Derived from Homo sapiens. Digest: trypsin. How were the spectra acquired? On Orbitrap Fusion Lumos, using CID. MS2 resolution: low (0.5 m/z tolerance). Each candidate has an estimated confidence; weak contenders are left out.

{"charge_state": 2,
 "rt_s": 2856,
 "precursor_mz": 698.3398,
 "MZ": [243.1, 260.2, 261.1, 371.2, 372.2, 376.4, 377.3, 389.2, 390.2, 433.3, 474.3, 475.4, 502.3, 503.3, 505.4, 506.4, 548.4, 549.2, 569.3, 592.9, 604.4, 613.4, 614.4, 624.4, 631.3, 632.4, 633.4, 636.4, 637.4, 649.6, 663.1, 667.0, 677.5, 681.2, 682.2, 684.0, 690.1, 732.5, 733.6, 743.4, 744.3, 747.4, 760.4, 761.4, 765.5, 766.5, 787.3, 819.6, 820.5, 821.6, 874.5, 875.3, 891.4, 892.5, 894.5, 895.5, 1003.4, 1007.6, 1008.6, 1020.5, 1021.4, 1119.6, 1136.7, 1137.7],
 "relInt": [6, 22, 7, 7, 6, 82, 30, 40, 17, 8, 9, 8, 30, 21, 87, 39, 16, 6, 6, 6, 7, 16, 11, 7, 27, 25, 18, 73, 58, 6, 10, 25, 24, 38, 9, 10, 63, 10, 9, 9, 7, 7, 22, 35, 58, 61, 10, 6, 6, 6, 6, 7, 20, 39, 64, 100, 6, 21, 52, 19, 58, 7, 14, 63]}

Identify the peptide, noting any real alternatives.
MQEIEEMEK[TMT6plex]
Est. probability: 99%

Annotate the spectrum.
505.4: y2
376.4: y1
636.4: y3
894.5: y5
765.5: y4
389.2: b3
506.4: y2 M+1
502.3: b4
377.3: y1 M+1
631.3: b5
260.2: b2
760.4: b6
1007.6: y6
891.4: b7
1020.5: b8
613.4: b5-H2O
1136.7: y7
474.3: a4
743.4: b6-NH3
1119.6: y7-NH3
371.2: b3-H2O
747.4: y4-H2O
1003.4: b8-NH3
243.1: b2-NH3
874.5: b7-NH3